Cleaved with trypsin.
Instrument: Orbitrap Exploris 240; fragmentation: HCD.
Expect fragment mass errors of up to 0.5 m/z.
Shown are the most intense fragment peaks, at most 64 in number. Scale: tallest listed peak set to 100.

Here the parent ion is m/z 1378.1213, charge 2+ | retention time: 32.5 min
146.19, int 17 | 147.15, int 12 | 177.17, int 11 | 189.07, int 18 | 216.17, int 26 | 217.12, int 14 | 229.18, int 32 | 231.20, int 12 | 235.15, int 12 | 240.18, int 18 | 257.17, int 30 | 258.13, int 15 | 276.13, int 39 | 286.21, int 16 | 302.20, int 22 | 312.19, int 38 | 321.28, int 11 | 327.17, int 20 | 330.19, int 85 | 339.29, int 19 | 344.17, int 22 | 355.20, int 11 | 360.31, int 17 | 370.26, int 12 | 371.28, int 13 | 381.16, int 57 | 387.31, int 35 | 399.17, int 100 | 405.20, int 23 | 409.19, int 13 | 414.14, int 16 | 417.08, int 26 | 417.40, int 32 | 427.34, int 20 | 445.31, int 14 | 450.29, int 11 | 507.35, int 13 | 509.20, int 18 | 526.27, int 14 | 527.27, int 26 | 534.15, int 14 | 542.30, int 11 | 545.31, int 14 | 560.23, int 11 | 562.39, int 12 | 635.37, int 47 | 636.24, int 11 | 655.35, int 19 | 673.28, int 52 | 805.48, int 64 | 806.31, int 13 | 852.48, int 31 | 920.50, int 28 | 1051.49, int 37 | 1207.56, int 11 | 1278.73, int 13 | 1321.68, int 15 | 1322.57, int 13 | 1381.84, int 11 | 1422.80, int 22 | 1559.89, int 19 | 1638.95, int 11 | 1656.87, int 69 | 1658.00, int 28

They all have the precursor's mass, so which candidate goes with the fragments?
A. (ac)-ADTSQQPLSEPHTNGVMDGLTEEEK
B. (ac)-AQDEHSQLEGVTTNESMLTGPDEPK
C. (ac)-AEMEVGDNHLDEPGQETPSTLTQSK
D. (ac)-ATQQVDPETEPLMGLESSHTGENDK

Result: A, (ac)-ADTSQQPLSEPHTNGVMDGLTEEEK. b and y ions with a match: 19 for A, 2 for B, 2 for C and 3 for D.

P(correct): 0.99
Peak annotations:
- 147.15: y1
- 229.18: b2
- 276.13: y2
- 302.20: a3
- 312.19: b3-H2O
- 330.19: b3
- 399.17: b4-H2O
- 405.20: y3
- 417.40: b4
- 527.27: b5-H2O
- 545.31: b5
- 635.37: y5
- 636.24: y5 isotope
- 655.35: b6-H2O
- 673.28: b6
- 805.48: y7
- 806.31: y7 isotope
- 920.50: y8
- 1051.49: y9
- 1207.56: y11
- 1321.68: y12
- 1322.57: y12 isotope
- 1422.80: y13
- 1559.89: y14
- 1656.87: y15
- 1658.00: y15 isotope